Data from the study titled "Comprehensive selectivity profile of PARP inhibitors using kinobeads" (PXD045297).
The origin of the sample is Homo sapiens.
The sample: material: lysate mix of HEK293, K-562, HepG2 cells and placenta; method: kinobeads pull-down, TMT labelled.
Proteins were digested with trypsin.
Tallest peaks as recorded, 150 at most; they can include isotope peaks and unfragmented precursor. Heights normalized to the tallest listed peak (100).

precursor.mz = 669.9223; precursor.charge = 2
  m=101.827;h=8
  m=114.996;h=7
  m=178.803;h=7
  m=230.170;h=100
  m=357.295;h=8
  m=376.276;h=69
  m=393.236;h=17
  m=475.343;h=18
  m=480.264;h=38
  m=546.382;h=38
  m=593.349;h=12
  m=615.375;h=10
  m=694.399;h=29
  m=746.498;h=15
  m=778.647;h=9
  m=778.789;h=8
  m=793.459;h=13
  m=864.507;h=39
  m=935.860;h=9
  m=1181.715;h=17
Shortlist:
- (tmt)-YSLTVAVK(tmt) (very strong, 99%)
Molecular formula: C57[13C]8H109N11[15N]2O16; Monoisotopic mass: 1337.8324 Da; Precursor mass error: -1.8 ppm; Matched intensity: 82%; Bonds covered: 7 of 7; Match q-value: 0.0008
What each peak is: 230.170 = tag ion | 376.276 = y1 | 393.236 = b1 | 475.343 = y2 | 480.264 = b2 | 546.382 = y3 | 593.349 = b3 | 694.399 = b4 | 746.498 = y5 | 793.459 = b5 | 864.507 = b6